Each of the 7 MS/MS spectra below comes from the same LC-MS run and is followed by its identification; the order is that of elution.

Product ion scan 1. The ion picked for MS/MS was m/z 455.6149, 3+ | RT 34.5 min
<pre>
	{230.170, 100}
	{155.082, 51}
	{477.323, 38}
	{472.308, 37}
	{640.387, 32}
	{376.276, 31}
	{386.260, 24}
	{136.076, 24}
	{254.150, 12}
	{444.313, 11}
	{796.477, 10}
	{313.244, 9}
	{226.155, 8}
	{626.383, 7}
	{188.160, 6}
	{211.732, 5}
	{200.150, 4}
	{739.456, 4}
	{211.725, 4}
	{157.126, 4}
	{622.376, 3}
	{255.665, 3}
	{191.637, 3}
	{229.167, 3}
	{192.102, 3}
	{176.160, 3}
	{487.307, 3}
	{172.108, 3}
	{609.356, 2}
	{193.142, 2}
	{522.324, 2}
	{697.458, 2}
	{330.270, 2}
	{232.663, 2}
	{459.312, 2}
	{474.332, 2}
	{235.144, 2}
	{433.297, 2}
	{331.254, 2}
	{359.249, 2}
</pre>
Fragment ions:
| m/z | ion |
|---|---|
| 136.076 | immonium Y |
| 155.082 | PG internal |
| 230.170 | intact tag |
| 254.150 | PGV internal |
| 359.249 | y1-NH3 |
| 376.276 | y1 |
| 444.313 | a2 |
| 459.312 | y2-H2O |
| 472.308 | b2 |
| 477.323 | y2 |
| 609.356 | b4-NH3 |
| 622.376 | y3-H2O |
| 626.383 | b4 |
| 640.387 | y3 |
| 739.456 | y4 |
| 796.477 | y5 |
Plausible peptides:
1. NK(tmt)PGVYTK(tmt): 99%
Calculated monoisotopic mass: 1363.8229 Da; Precursor error: -0.0 ppm; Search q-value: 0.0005

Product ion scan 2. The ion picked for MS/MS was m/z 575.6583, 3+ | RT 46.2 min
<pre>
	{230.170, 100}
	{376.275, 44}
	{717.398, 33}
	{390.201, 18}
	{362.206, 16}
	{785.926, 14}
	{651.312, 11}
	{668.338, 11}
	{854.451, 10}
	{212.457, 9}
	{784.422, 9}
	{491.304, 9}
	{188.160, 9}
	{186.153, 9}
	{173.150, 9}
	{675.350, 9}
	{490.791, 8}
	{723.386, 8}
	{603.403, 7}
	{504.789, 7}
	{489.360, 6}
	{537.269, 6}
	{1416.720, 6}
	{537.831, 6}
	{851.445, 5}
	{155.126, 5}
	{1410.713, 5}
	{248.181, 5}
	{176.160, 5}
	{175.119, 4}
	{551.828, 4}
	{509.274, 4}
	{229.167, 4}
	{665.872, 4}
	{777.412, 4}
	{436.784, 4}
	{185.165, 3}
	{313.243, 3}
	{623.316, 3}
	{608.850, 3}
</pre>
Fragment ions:
| m/z | ion |
|---|---|
| 230.170 | intact tag |
| 362.206 | a1 |
| 376.275 | y1 |
| 390.201 | b1 |
| 491.304 | y2 |
| 504.789 | b4++ |
| 509.274 | a2 |
| 537.269 | b2 |
| 537.831 | y5++ |
| 623.316 | a3 |
| 651.312 | b3 |
| 675.350 | b7++ |
| 717.398 | y4 |
Plausible peptides:
1. (tmt)-C(cam)FNK(tmt)PEDK(tmt): 99%
Calculated monoisotopic mass: 1723.9536 Da; Precursor error: -0.3 ppm; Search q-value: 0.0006; Source protein: Ubiquitin-ribosomal protein eS31 fusion protein (Rps27a, P62983)

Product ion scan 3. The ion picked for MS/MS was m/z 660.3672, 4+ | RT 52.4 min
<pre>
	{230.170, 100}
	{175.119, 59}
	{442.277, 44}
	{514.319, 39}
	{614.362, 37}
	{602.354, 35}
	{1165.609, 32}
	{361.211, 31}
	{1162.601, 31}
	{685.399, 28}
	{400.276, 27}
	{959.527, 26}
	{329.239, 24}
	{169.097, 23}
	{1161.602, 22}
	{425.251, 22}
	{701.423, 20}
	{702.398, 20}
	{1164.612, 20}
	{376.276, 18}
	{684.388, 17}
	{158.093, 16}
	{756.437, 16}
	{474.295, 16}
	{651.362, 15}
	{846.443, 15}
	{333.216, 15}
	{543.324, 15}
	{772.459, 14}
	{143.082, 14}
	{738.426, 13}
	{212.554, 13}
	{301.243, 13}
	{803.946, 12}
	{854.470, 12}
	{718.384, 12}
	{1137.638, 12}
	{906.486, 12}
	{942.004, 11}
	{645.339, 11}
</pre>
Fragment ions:
| m/z | ion |
|---|---|
| 143.082 | AA internal |
| 158.093 | y1-NH3 |
| 169.097 | PA internal |
| 175.119 | y1 |
| 230.170 | intact tag |
| 301.243 | a1 |
| 329.239 | b1 |
| 400.276 | b2 |
| 425.251 | y4-NH3 |
| 442.277 | y4 |
| 514.319 | b3 |
| 543.324 | y5 |
| 614.362 | y6 |
| 684.388 | b5-H2O |
| 685.399 | y7 |
| 702.398 | b5 |
| 738.426 | y16++ |
| 756.437 | y8 |
| 803.946 | y17++ |
| 854.470 | y18++ |
| 906.486 | b16++ |
| 942.004 | b17++ |
| 1137.638 | y13 |
Plausible peptides:
1. (tmt)-VANTSTQTMGPR(me2)PAAAAAAATPAVR: 85%
2. anything else: 15%
Calculated monoisotopic mass: 2637.4224 Da; Precursor error: +6.6 ppm; Source protein: Polyadenylate-binding protein 1 (Pabpc1, P29341)

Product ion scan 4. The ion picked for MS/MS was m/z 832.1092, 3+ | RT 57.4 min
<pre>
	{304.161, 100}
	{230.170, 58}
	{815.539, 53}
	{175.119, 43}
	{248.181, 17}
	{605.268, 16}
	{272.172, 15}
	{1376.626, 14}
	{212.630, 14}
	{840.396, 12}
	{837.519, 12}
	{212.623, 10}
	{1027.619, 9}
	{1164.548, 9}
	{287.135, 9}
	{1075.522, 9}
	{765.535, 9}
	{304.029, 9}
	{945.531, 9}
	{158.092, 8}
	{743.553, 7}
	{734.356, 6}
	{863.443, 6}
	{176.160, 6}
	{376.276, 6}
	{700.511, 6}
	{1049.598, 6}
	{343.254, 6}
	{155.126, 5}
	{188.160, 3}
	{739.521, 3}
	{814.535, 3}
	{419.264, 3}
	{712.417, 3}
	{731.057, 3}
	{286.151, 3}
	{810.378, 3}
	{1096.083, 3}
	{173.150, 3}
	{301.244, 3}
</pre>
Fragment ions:
| m/z | ion |
|---|---|
| 158.092 | y1-NH3 |
| 175.119 | y1 |
| 230.170 | intact tag |
| 286.151 | y2-H2O |
| 287.135 | y2-NH3 |
| 304.161 | y2 |
| 343.254 | b1 |
| 605.268 | y4 |
| 700.511 | b2 |
| 712.417 | PDAAK(tmt) internal |
| 734.356 | y10++ |
| 815.539 | b3 |
| 840.396 | y12++ |
| 945.531 | b11++ |
| 1027.619 | b5 |
| 1096.083 | b13++ |
Plausible peptides:
1. (tmt)-IK(tmt)DPDAAK(tmt)PEDWDER with a sodium ion in place of a proton (+21.982 Da); the site is not settled: 90%
Source protein: Calreticulin (Calr, P14211)

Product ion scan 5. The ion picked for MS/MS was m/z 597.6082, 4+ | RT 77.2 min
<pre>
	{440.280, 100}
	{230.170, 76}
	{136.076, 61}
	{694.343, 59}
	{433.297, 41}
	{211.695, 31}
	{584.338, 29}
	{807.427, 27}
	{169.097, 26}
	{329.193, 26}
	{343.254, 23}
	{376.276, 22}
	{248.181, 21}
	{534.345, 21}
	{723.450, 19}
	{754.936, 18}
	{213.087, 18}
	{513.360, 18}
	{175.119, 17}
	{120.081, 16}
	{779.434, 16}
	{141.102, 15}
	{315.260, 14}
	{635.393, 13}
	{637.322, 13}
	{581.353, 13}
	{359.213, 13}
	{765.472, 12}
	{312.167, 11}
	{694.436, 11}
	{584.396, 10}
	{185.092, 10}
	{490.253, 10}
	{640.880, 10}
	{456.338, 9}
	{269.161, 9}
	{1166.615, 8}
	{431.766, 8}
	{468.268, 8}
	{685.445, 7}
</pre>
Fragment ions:
| m/z | ion |
|---|---|
| 175.119 | y1 |
| 230.170 | intact tag |
| 312.167 | y3-NH3 |
| 315.260 | a1 |
| 329.193 | y3 |
| 343.254 | b1 |
| 431.766 | y8-NH3++ |
| 440.280 | y8++ |
| 456.338 | b2 |
| 468.268 | y4-NH3 |
| 513.360 | b3 |
| 581.353 | y5-NH3 |
| 584.338 | b9++ |
| 584.396 | b4 |
| 640.880 | b10++ |
| 685.445 | b5 |
| 694.436 | y6-NH3 |
| 754.936 | b12++ |
| 765.472 | y7-NH3 |
Plausible peptides:
1. (tmt)-IIGATNRPDIIDPAILRPGR: 99%
Calculated monoisotopic mass: 2386.4012 Da; Precursor error: +1.1 ppm; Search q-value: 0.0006; Source protein: Transitional endoplasmic reticulum ATPase (Vcp, Q01853)

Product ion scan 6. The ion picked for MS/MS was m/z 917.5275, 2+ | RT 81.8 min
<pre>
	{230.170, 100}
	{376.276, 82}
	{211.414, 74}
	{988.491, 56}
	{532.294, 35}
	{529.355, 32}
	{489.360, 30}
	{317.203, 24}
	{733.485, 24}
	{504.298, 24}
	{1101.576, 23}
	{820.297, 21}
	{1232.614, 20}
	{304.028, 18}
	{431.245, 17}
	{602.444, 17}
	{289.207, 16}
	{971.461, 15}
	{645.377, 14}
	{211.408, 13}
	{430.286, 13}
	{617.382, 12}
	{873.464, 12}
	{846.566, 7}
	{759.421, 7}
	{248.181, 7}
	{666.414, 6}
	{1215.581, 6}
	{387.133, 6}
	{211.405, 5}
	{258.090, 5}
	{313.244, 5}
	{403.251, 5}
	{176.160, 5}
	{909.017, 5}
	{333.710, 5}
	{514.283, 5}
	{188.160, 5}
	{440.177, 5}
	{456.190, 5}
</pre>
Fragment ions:
| m/z | ion |
|---|---|
| 230.170 | intact tag |
| 289.207 | a1 |
| 317.203 | b1 |
| 376.276 | y1 |
| 403.251 | a2 |
| 431.245 | b2 |
| 489.360 | y2 |
| 504.298 | a3 |
| 514.283 | b3-H2O |
| 532.294 | b3 |
| 602.444 | y3 |
| 617.382 | a4 |
| 645.377 | b4 |
| 733.485 | y4 |
| 759.421 | b5 |
| 846.566 | y5 |
| 873.464 | b6 |
| 909.017 | p-NH3++ |
| 971.461 | b7-NH3 |
| 988.491 | b7 |
| 1101.576 | b8 |
| 1215.581 | b9-NH3 |
| 1232.614 | b9 |
Plausible peptides:
1. (tmt)-SNTLNNDIMLIK(tmt): 99%
Calculated monoisotopic mass: 1833.0436 Da; Precursor error: -1.7 ppm; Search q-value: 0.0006; Source protein: Serine protease 1 (PRSS1, P00760)

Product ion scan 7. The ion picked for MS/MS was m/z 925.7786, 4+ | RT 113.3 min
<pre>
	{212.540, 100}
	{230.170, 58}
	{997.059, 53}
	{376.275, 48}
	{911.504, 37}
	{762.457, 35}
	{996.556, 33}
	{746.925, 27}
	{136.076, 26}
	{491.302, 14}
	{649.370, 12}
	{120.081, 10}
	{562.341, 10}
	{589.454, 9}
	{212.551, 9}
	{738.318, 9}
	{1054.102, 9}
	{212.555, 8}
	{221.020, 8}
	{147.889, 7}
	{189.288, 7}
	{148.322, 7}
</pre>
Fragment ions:
| m/z | ion |
|---|---|
| 120.081 | immonium F |
| 136.076 | immonium Y |
| 230.170 | intact tag |
| 376.275 | y1 |
| 491.302 | y2 |
| 562.341 | y3 |
| 649.370 | y4 |
| 746.925 | b9++ |
| 762.457 | y5 |
| 911.504 | b12++ |
| 996.556 | b14++ |
| 997.059 | b14++ M+1 |
Plausible peptides:
1. (tmt)-VVFK(tmt)EDTNTITDLGILYGGIGATVISADK(tmt) picked at isotope +2: 90%
Calculated monoisotopic mass: 3697.0798 Da; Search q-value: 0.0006; Source protein: Aldehyde oxidase 3 (Aox3, G3X982)

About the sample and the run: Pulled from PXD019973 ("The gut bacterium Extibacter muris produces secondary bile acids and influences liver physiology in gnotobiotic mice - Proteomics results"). The sample comes from Mus musculus. Sample details: material: liver. The digestion used trypsin. Instrument = Q Exactive HF.